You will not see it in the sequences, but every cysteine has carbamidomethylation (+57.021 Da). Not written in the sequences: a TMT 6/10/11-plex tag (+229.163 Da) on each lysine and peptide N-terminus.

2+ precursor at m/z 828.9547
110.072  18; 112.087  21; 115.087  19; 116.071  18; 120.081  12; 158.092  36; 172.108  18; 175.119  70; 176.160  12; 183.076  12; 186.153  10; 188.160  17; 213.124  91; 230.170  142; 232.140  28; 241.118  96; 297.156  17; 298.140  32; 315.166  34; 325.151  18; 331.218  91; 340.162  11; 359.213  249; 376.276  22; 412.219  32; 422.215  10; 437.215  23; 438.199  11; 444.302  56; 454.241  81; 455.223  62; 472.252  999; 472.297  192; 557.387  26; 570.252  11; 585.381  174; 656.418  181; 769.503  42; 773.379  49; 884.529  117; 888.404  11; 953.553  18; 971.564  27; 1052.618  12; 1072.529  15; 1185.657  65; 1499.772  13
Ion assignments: y1 +R 175.119, y2 +G 232.140, y4 +PE(+14.02) 472.252, y7 +SVD 773.379, y8 +D 888.404, y10 +AL 1072.529, b1 +E 359.213, b2 +L 472.297, b3 +L 585.381, b4 +A 656.418, b5 +L 769.503, b6 +D 884.529, b7 +S 971.564, b9 +VD 1185.657, y1-NH3 158.092, y4-H2O 454.241, y4-NH3 455.223, y5-NH3 570.252, b7-H2O 953.553, b8-H2O 1052.618, a1 331.218, a2 444.302, a3 557.387, int PE(+14.02)-CO 213.124, int PE(+14.02) 241.118, int PE(+14.02)G 298.140, Imm-R-NH3 112.087, tag ion 230.170
Candidate sequences:
  ELLALDSVDPE(+14.02)GR, 90%
Modifications: methylation on E11
Elemental formula: C69[13C]4H122N17[15N]O25
Calculated monoisotopic mass: 1655.8933 Da
Matched intensity: 90%
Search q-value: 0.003
Taxon: Mus musculus
Order not shown by the fragments: V8-D9, P10-E11

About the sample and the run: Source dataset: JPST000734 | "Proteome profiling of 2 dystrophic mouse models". Material from Mus musculus was analysed. The protease used was trypsin. For these measurements the instrument was Q Exactive and fragmentation was done by HCD.